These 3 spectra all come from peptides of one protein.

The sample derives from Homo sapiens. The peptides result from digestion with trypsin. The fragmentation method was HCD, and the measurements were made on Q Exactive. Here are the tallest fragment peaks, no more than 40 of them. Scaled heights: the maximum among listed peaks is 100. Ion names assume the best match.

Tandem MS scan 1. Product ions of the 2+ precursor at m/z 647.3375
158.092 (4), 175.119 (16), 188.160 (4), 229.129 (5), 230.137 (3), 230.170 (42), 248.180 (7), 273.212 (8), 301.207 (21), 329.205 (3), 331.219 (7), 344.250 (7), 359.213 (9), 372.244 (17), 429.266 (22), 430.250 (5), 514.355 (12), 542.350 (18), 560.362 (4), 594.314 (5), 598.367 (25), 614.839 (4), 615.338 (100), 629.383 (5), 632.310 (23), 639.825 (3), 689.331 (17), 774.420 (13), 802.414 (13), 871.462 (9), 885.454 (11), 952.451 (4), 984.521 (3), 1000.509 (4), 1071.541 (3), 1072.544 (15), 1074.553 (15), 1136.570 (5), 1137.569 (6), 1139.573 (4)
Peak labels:
y1: 175.12
b1: 359.21
b2: 430.25
b4: 632.31
b5: 689.33
b6: 802.41
y1-NH3: 158.09
y2-NH3: 229.13
y6-CH4SO: 598.37
y9-CH4SO: 871.46
b7-CH4SO: 885.45
b8-CH4SO: 984.52
a1: 331.22
a6: 774.42
prec-CH4SO++: 615.34
tag ion: 230.17
Putative IDs:
1) [+229.1629]-EASDGIM[+15.9949]VAR - 99%

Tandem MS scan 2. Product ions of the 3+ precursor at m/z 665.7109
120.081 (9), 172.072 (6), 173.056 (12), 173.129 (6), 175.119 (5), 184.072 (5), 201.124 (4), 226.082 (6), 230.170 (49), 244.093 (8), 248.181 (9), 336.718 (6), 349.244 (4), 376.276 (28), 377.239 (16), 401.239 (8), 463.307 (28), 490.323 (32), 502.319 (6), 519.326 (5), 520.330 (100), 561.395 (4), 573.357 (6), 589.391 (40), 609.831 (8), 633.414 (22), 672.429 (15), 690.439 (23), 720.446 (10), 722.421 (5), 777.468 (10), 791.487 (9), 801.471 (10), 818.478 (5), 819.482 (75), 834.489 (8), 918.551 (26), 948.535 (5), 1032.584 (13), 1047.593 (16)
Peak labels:
y1: 376.28
y2: 463.31
y3: 520.33
y4: 633.41
y5: 720.45
y6: 777.47
y7: 834.49
y8: 948.54
b1: 377.24
b2: 490.32
b3: 589.39
b4: 690.44
b5: 819.48
b6: 918.55
b7: 1047.59
y3-H2O: 502.32
b4-H2O: 672.43
b5-H2O: 801.47
a1: 349.24
a3: 561.40
a5: 791.49
internal NG: 172.07
internal VT-CO: 173.13
internal VT: 201.12
internal EN-H2O: 226.08
internal EN: 244.09
imm F: 120.08
tag ion: 230.17
Putative IDs:
1) [+229.1629]-FLVTEVENGGSLGSK[+229.1629] - 99%

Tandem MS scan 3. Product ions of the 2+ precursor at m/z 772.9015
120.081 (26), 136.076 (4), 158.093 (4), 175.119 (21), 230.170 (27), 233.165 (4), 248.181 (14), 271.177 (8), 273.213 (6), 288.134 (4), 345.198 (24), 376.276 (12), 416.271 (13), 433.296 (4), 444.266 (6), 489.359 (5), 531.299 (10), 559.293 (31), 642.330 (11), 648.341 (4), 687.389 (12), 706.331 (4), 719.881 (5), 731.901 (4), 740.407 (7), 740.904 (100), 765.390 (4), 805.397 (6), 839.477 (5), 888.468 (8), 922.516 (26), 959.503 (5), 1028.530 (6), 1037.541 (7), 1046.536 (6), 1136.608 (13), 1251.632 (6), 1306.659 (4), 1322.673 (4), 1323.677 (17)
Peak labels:
y1: 175.12
y6: 740.41
y7: 839.48
b1: 345.20
b2: 444.27
b3: 559.29
b4: 706.33
b5: 805.40
y1-NH3: 158.09
y2-NH3: 271.18
y8-CH4SO: 922.52
y9-CH4SO: 1037.54
y10-CH4SO: 1136.61
b4-CH4SO: 642.33
b6-CH4SO: 888.47
b7-CH4SO: 959.50
b8-CH4SO: 1046.54
a2: 416.27
a3: 531.30
prec-CH4SO++: 740.90
imm F: 120.08
tag ion: 230.17
Putative IDs:
1) [+229.1629]-DVDM[+15.9949]VFASFIR - 99%

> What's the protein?
Pyruvate kinase PKM (PKM, P14618).

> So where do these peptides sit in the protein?
FLVTEVENGGSLGSK (192-206), DVDMVFASFIR (236-246), EASDGIMVAR (285-294).

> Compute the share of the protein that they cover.
Coverage = 36/531 residues = 7%.